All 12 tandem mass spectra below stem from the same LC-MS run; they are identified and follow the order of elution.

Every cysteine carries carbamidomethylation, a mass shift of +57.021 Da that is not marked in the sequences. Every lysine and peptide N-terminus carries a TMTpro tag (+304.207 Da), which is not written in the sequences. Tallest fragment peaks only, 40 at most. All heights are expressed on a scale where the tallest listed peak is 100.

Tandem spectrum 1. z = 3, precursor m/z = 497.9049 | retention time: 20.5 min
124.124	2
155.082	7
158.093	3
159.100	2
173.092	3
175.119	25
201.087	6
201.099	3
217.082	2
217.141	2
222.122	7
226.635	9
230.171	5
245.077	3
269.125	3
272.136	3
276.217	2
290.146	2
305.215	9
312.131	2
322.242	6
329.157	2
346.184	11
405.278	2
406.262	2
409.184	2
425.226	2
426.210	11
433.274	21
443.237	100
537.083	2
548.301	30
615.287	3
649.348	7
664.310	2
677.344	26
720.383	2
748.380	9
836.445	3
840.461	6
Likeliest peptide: QDEAEGDPGNR (prob. 99%)
Peak assignments: 175.119 y1 | 346.184 y3 | 443.237 y4 | 222.122 y4²⁺ | 615.287 y6 | 433.274 b1 | 548.301 b2 | 677.344 b3 | 748.380 b4 | 158.093 y1-NH3 | 272.136 y2-NH3 | 329.157 y3-NH3 | 425.226 y4-H2O | 426.210 y4-NH3 | 405.278 a1 | 649.348 a3 | 720.383 a4 | 155.082 int(PG) | 173.092 int(EA-CO) | 201.087 int(EA) | 217.082 int(DE-CO) | 245.077 int(DE) | 269.125 int(PGN) | 305.215 cleaved tag

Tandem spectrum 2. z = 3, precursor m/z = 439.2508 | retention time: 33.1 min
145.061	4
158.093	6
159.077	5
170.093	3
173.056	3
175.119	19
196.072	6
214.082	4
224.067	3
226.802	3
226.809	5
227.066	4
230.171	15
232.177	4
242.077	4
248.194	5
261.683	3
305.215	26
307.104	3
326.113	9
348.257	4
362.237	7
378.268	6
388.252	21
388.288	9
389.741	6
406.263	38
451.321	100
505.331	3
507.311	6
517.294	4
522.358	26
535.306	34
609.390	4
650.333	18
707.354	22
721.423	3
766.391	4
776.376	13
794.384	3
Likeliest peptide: TEDGSAK (prob. 99%)
Peak assignments: 451.321 y1 | 522.358 y2 | 261.683 y2²⁺ | 609.390 y3 | 406.263 b1 | 535.306 b2 | 650.333 b3 | 707.354 b4 | 794.384 b5 | 505.331 y2-NH3 | 517.294 b2-H2O | 776.376 b5-H2O | 378.268 a1 | 507.311 a2 | 766.391 a5 | 145.061 int(GS) | 159.077 int(SA) | 173.056 int(DG) | 305.215 cleaved tag

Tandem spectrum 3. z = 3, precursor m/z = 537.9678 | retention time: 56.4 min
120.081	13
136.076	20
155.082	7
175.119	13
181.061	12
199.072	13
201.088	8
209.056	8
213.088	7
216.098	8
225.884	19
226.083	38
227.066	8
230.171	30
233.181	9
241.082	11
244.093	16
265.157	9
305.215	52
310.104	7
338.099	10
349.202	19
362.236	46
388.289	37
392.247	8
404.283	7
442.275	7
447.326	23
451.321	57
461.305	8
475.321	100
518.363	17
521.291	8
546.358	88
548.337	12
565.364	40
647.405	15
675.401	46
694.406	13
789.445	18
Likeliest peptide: GLAENEENK (prob. 99%)
Peak assignments: 451.321 y1 | 565.364 y2 | 694.406 y3 | 362.236 b1 | 475.321 b2 | 546.358 b3 | 675.401 b4 | 789.445 b5 | 548.337 y2-NH3 | 447.326 a2 | 518.363 a3 | 647.405 a4 | 201.088 int(AE) | 216.098 int(EN-CO) | 226.083 int(EN-H2O) | 244.093 int(EN) | 305.215 cleaved tag

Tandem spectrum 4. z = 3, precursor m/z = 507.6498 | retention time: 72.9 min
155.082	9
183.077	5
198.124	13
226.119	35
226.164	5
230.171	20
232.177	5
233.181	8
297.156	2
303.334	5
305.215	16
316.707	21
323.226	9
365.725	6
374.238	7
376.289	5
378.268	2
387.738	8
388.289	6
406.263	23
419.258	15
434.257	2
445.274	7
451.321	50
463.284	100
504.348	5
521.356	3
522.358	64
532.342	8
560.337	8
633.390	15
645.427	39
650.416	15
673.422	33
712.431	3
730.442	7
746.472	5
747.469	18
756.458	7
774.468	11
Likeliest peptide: TGPITPQAK (prob. 99%)
Peak assignments: 451.321 y1 | 226.164 y1²⁺ | 522.358 y2 | 650.416 y3 | 747.469 y4 | 374.238 y4²⁺ | 406.263 b1 | 463.284 b2 | 560.337 b3 | 673.422 b4 | 774.468 b5 | 504.348 y2-H2O | 633.390 y3-NH3 | 730.442 y4-NH3 | 365.725 y4-NH3²⁺ | 445.274 b2-H2O | 756.458 b5-H2O | 378.268 a1 | 532.342 a3 | 645.427 a4 | 746.472 a5 | 155.082 int(GP) | 198.124 int(PQ-CO) | 226.119 int(PQ) | 297.156 int(PQA) | 305.215 cleaved tag

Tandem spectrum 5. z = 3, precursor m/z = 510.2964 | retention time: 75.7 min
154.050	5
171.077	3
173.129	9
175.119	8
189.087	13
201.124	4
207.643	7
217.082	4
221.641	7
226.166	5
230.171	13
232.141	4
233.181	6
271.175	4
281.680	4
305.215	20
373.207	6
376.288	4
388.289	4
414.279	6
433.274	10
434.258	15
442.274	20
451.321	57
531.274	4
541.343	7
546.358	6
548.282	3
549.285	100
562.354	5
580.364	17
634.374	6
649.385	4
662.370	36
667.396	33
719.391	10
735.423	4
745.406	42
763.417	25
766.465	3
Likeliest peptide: EDLTVSEK (prob. 99%)
Peak assignments: 451.321 y1 | 226.166 y1²⁺ | 580.364 y2 | 667.396 y3 | 766.465 y4 | 434.258 b1 | 549.285 b2 | 662.370 b3 | 763.417 b4 | 562.354 y2-H2O | 281.680 y2-H2O²⁺ | 649.385 y3-H2O | 531.274 b2-H2O | 745.406 b4-H2O | 634.374 a3 | 735.423 a4 | 173.129 int(TV-CO) | 189.087 int(SE-CO) | 201.124 int(TV) | 217.082 int(SE) | 305.215 cleaved tag

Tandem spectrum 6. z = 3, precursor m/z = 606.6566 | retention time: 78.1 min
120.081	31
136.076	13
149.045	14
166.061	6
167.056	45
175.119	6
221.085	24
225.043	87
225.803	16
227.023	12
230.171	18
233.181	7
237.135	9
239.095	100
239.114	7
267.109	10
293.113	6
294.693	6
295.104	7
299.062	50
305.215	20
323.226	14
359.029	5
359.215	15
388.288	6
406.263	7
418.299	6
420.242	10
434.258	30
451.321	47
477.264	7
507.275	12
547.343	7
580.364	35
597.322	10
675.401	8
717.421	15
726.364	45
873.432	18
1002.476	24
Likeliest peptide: EYEFEVHEK (prob. 99%)
Peak assignments: 451.321 y1 | 580.364 y2 | 717.421 y3 | 359.215 y3²⁺ | 434.258 b1 | 597.322 b2 | 726.364 b3 | 873.432 b4 | 1002.476 b5 | 406.263 a1 | 120.081 imm F | 136.076 imm Y | 305.215 cleaved tag

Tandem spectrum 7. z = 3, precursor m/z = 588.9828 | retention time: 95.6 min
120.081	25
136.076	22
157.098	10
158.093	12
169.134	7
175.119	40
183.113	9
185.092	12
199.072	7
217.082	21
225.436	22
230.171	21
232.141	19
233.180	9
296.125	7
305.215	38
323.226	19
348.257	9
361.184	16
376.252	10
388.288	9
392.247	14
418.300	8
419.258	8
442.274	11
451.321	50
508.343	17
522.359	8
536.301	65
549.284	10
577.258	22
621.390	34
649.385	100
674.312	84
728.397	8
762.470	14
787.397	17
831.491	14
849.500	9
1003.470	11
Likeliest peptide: SSGLISELPSEEGR (prob. 99%)
Peak assignments: 175.119 y1 | 232.141 y2 | 361.184 y3 | 577.258 y5 | 674.312 y6 | 787.397 y7 | 1003.470 y9 | 392.247 b1 | 536.301 b3 | 649.385 b4 | 762.470 b5 | 849.500 b6 | 158.093 y1-NH3 | 831.491 b6-H2O | 621.390 a4 | 157.098 int(PS-CO) | 185.092 int(PS) | 199.072 int(SE-H2O) | 217.082 int(SE) | 305.215 cleaved tag

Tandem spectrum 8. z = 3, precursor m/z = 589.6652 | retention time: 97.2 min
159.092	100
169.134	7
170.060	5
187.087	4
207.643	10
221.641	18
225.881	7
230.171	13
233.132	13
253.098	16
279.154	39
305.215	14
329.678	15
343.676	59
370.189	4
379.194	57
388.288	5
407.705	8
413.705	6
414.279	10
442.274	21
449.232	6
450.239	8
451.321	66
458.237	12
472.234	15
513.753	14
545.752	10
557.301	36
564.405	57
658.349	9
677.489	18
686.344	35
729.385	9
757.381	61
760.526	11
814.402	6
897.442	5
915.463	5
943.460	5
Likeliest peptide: HDEAWM(ox)ILK (prob. 99%)
Peak assignments: 451.321 y1 | 564.405 y2 | 677.489 y3 | 442.274 b1 | 221.641 b1²⁺ | 557.301 b2 | 279.154 b2²⁺ | 686.344 b3 | 343.676 b3²⁺ | 757.381 b4 | 379.194 b4²⁺ | 943.460 b5 | 472.234 b5²⁺ | 545.752 b6²⁺ | 760.526 y4-CH4SO | 370.189 b4-H2O²⁺ | 414.279 a1 | 658.349 a3 | 729.385 a4 | 915.463 a5 | 159.092 imm W | 305.215 cleaved tag

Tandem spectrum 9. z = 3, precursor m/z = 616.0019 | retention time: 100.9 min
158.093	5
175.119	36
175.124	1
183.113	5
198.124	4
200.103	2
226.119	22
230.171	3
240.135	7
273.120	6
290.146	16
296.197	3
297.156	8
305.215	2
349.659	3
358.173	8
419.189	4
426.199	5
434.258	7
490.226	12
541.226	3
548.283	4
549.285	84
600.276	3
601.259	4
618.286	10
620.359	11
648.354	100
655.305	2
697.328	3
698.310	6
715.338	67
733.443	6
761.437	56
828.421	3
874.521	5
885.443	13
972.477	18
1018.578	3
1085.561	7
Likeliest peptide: EDVILSGLPQAEDR (prob. 99%)
Peak assignments: 175.119 y1 | 290.146 y2 | 419.189 y3 | 490.226 y4 | 618.286 y5 | 715.338 y6 | 358.173 y6²⁺ | 828.421 y7 | 885.443 y8 | 972.477 y9 | 1085.561 y10 | 434.258 b1 | 549.285 b2 | 648.354 b3 | 761.437 b4 | 874.521 b5 | 1018.578 b7 | 158.093 y1-NH3 | 273.120 y2-NH3 | 600.276 y5-H2O | 601.259 y5-NH3 | 697.328 y6-H2O | 698.310 y6-NH3 | 349.659 y6-NH3²⁺ | 620.359 a3 | 733.443 a4 | 198.124 int(PQ-CO) | 200.103 int(QA) | 226.119 int(PQ) | 297.156 int(PQA) | 426.199 int(PQAE) | 541.226 int(PQAED) | 305.215 cleaved tag

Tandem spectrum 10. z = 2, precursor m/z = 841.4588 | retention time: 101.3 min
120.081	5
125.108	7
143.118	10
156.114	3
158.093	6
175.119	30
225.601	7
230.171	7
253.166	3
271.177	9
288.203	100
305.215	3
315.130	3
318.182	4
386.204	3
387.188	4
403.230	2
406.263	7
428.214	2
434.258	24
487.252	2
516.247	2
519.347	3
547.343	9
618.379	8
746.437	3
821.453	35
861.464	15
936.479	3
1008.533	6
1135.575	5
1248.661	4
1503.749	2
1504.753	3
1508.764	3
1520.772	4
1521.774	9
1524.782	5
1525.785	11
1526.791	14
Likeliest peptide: ELAQGFLANQMR (prob. 90%)
Peak assignments: 175.119 y1 | 936.479 y8 | 1135.575 y10 | 1248.661 y11 | 434.258 b1 | 547.343 b2 | 618.379 b3 | 746.437 b4 | 158.093 y1-NH3 | 406.263 a1 | 519.347 a2 | 318.182 int(GFL) | 120.081 imm F | 305.215 cleaved tag

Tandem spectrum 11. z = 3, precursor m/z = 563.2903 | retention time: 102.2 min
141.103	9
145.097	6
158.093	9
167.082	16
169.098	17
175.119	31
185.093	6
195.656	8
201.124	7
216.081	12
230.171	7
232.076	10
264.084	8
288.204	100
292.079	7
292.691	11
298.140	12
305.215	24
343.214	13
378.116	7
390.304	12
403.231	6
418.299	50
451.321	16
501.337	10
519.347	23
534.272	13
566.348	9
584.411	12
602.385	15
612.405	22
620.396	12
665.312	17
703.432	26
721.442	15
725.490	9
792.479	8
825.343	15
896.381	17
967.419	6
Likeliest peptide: ITTTAACMMDLR (prob. 99%)
Peak assignments: 175.119 y1 | 288.204 y2 | 403.231 y3 | 534.272 y4 | 665.312 y5 | 825.343 y6 | 896.381 y7 | 967.419 y8 | 418.299 b1 | 519.347 b2 | 620.396 b3 | 721.442 b4 | 792.479 b5 | 158.093 y1-NH3 | 501.337 b2-H2O | 602.385 b3-H2O | 703.432 b4-H2O | 390.304 a1 | 232.076 int(AC) | 264.084 int(CM-CO) | 292.079 int(CM) | 378.116 int(MMD) | 305.215 cleaved tag

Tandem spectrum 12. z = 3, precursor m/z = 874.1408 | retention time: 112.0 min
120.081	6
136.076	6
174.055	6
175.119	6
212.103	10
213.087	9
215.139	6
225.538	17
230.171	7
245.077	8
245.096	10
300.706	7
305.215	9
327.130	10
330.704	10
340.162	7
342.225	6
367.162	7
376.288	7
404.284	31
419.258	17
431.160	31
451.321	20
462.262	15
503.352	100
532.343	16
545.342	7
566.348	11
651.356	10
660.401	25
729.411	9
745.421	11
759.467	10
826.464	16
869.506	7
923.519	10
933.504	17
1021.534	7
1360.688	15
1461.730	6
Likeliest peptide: VVPM(ox)ADIITPNQFEAELLSGR (prob. 90%)
Peak assignments: 175.119 y1 | 545.342 y5 | 745.421 y7 | 1021.534 y9 | 1360.688 y12 | 1461.730 y13 | 404.284 b1 | 503.352 b2 | 933.504 b6 | 869.506 b6-CH4SO | 376.288 a1 | 340.162 int(PNQ) | 431.160 int(PM(ox)AD) | 120.081 imm F | 305.215 cleaved tag

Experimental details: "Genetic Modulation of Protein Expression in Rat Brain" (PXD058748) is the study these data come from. The sample originates from Rattus norvegicus. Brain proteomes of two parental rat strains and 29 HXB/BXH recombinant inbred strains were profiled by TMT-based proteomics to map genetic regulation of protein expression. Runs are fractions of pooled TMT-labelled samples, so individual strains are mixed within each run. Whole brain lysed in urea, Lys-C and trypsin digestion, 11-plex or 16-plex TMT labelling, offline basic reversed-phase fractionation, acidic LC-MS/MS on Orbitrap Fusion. The sample was digested using trypsin. Fragment spectra were generated by HCD and measured on Orbitrap Fusion.